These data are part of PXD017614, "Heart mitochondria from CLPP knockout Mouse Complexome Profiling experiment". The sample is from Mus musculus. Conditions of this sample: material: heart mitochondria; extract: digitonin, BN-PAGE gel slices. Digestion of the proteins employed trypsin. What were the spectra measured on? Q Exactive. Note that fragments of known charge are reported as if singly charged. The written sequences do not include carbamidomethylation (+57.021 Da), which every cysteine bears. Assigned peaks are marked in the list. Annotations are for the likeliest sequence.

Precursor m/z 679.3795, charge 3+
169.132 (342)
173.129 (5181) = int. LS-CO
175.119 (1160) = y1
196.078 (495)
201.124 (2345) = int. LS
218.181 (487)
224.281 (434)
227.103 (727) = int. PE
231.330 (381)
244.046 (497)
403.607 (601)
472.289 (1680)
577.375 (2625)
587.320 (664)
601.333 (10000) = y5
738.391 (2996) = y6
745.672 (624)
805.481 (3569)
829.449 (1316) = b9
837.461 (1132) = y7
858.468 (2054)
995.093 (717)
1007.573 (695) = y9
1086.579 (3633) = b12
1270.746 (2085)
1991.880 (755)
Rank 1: RTGIGSGLSLSGIVHPELSR - 90%
Mods: none; Chemical formula: C87H150N28O28; Theoretical neutral mass: 2035.1174 Da; Precursor error: -0.4 ppm; Bond coverage: 7 of 19; Taxon: Mus musculus; Observed mass: 2035.117 Da; Order not fixed by the main ion series: R1-S9, L10-S11, P16-S19